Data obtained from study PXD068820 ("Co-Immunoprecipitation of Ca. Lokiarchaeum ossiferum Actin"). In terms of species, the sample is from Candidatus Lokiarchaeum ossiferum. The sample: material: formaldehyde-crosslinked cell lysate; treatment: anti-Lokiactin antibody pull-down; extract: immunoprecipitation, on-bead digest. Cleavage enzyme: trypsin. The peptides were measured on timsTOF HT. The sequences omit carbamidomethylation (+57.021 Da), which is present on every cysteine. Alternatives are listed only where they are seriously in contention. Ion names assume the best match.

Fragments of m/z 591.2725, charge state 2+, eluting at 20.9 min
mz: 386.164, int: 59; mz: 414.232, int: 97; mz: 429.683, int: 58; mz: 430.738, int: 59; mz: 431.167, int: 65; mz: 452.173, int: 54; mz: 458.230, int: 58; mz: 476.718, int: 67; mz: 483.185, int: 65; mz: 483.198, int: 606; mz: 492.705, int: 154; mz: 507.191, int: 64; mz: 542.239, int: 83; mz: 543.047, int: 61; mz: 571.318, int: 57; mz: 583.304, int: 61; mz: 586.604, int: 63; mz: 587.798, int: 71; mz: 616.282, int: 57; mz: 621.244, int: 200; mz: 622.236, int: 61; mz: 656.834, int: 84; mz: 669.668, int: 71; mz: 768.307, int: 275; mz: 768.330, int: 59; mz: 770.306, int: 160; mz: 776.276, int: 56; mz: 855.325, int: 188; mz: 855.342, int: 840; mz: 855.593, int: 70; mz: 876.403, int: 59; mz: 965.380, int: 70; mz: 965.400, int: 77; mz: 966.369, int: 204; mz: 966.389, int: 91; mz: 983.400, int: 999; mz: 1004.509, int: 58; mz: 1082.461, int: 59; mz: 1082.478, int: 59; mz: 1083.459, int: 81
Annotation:
* 507.191 = y4
* 621.244 = y5 +N
* 768.307 = y6 +F
* 855.342 = y7 +S
* 983.400 = y8 +Q
* 1082.461 = y9 +V
* 414.232 = b4
* 965.380 = y8-H2O
* 966.369 = y8-NH3
* 483.198 = y8-H2O++
Possible sequences:
* VVQSFNRGDC, confident, 99%
Modified residues: only the fixed ones | Molecular formula: C48H76N16O17S | Precursor neutral mass: 1180.530 Da